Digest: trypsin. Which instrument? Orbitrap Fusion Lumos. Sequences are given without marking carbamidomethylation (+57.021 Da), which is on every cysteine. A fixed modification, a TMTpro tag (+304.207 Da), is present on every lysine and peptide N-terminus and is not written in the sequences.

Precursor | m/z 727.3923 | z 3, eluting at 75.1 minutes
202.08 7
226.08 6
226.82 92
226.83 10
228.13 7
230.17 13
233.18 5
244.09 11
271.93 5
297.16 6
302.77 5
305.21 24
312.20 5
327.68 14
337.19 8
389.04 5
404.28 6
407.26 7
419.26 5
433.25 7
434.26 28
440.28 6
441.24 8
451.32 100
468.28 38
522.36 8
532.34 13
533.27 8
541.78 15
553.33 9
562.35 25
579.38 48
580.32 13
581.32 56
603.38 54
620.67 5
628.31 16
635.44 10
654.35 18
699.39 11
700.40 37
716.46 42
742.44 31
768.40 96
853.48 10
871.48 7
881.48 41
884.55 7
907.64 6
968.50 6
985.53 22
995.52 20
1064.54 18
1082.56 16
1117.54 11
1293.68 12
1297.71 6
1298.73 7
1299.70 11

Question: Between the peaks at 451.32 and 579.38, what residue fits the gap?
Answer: The residue matching the gap of 128.06 is glutamine (Q), residue mass 128.06.

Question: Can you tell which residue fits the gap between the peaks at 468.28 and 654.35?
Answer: A difference of 186.07 is observed; it matches tryptophan (W), residue mass 186.08.

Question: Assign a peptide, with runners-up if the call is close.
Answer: YWNINSINEYQK (0.99)

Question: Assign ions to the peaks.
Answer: y1 +K at 451.32, y2 +Q at 579.38, y3 +Y at 742.44, y4 +E at 871.48, y5 +N at 985.53, b1 +Y at 468.28, b2 +W at 654.35, b3 +N at 768.40, b4 +I at 881.48, b5 +N at 995.52, b6 +S at 1082.56, y2-NH3 at 562.35, y5-NH3 at 968.50, b6-H2O at 1064.54, a1 at 440.28, a4 at 853.48, NS internal at 202.08, NE-H2O internal at 226.08, NI internal at 228.13, NE internal at 244.09, intact tag at 305.21

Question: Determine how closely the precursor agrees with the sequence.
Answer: m/z (calc) = 727.3926; error = -0.4 ppm.

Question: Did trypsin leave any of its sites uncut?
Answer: None.

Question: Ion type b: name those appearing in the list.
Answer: b1, b2, b3, b4, b5 and b6.